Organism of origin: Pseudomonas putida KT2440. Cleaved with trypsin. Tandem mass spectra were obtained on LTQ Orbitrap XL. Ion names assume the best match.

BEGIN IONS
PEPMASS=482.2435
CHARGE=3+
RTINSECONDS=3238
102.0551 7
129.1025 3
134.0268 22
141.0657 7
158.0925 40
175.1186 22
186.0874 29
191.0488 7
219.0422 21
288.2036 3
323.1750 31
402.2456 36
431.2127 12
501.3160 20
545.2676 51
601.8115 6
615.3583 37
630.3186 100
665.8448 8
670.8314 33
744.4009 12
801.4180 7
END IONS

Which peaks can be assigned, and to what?
175.1186 (y1 +R), 323.1750 (y5^2), 431.2127 (y7^2 +TD), 545.2676 (y9^2 +EV), 601.8115 (y10^2 +L), 630.3186 (y11^2 +G), 665.8448 (y12^2 +A), 186.0874 (b2 +NA), 158.0925 (a2), 102.0551 (immonium E)

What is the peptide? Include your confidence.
{"NAGLEVTDANRER": "99%"}

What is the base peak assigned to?
m/z 630.3186, ion y11^2, the last 11 residues (GLEVTDANRER), charge 2+.

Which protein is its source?
3-oxoacyl-[acyl-carrier-protein] synthase 2 (fabF, Q88LL4), residues 88 to 100.

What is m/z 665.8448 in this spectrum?
m/z 665.8448: y12^2, the last 12 residues (AGLEVTDANRER), charge 2+.